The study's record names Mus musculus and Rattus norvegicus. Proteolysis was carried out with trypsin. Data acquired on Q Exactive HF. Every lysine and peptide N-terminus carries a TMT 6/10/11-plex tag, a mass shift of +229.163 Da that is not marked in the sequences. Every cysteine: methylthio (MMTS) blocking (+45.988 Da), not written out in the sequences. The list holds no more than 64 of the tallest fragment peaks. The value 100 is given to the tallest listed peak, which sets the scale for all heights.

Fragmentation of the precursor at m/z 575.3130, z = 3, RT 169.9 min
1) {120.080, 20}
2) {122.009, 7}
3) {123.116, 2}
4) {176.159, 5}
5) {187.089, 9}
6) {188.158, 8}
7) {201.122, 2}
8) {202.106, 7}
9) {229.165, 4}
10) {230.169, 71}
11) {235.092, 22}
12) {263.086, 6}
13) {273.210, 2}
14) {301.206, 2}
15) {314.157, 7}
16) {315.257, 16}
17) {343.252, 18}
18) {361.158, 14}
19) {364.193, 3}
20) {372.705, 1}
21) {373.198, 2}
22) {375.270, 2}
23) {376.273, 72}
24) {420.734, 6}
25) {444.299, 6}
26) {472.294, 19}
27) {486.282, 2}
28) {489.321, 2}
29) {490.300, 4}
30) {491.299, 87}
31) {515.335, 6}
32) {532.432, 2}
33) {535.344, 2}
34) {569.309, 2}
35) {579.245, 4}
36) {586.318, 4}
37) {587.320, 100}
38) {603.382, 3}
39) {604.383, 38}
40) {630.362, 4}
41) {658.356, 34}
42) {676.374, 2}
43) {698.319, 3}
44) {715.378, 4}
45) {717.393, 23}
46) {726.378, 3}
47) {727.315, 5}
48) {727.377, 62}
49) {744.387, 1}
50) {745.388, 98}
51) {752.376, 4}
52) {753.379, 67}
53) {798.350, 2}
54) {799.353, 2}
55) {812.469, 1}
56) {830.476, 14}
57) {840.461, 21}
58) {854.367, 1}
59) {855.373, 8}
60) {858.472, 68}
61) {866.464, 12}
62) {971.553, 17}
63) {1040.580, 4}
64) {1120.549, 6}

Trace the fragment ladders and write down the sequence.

The 3+ precursor at m/z 575.3130 corresponds to a neutral mass of 1722.917 Da.

y series, read from the C-terminus, starting from water plus a proton (19.018):
y1 376.273: +357.255 = K(+229.16)
y2 491.299: +115.026 = D
y3 604.383: +113.084 = L/I
y4 753.379: +148.996 = C(+45.99)
y5 866.464: +113.085 = L/I
Gap from the last y ion to MH+: 857.46 = a stretch that the mass alone does not identify

b series from the N-terminal end, starting value H+ (1.007):
b1 343.252: +342.245 = L/I with the terminal +229.16
b2 472.294: +129.042 = E
b3 587.320: +115.026 = D
b4 658.356: +71.036 = A
b5 745.388: +87.032 = S
b6 858.472: +113.084 = L/I
b7 971.553: +113.081 = L/I
b8 1120.549: +148.996 = C(+45.99)
Gap from the last b ion to MH+ - H2O: 585.36 = a stretch that the mass alone does not identify

Peptide: LEDASILCLDK | calculated mass: 1722.930 Da. The ladders do not distinguish L from I.

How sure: 0.99
Assignments: y1 = 376.273 | y2 = 491.299 | y3 = 604.383 | y4 = 753.379 | y5 = 866.464 | y8 2+ = 569.309 | b1 = 343.252 | b2 = 472.294 | b3 = 587.320 | b4 = 658.356 | b5 = 745.388 | b6 = 858.472 | b7 = 971.553 | b8 = 1120.549 | b5-H2O = 727.377 | b6-H2O = 840.461 | a1 = 315.257 | a2 = 444.299 | a4 = 630.362 | a5 = 717.393 | a6 = 830.476 | internal-SI = 201.122 | internal-LC-CO = 235.092 | internal-LC = 263.086 | intact tag = 230.169